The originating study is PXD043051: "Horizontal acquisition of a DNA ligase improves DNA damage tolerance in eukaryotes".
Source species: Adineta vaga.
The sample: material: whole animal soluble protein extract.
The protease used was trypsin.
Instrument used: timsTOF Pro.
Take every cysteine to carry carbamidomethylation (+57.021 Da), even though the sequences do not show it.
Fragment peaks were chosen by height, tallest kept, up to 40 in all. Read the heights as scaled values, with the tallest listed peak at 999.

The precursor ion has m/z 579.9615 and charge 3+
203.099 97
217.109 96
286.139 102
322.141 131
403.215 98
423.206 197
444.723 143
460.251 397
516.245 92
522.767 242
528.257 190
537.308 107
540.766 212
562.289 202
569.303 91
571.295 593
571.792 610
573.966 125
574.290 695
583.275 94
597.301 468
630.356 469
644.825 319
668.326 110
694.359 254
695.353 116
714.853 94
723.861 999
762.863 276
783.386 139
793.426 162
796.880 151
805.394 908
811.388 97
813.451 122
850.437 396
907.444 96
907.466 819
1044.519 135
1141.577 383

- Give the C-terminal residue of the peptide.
  R = arginine.

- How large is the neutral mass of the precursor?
  The neutral mass is 1736.863 Da, from (m/z − 1.00728) × 3.

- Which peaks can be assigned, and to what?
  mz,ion
217.109,b(4)-NH3²⁺
286.139,int GLD
322.141,int YGT
444.723,b(8)²⁺
460.251,y(4)
522.767,y(10)²⁺
562.289,y(11)-H2O²⁺
571.295,y(11)²⁺
571.792,y(11)²⁺ isotope
573.966,p-H2O³⁺
574.290,p-NH3³⁺
583.275,b(11)²⁺
597.301,b(5)
630.356,y(6)
644.825,y(12)²⁺
668.326,b(13)²⁺
694.359,b(6)
695.353,y(13)²⁺
714.853,y(14)-H2O²⁺
723.861,y(14)²⁺
793.426,y(7)
796.880,y(15)-NH3²⁺
805.394,y(15)²⁺
850.437,y(8)
907.466,y(9)
1044.519,y(10)
1141.577,y(11)

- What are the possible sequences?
  KYGTFPHGGYGLGLDR (prob. 99%)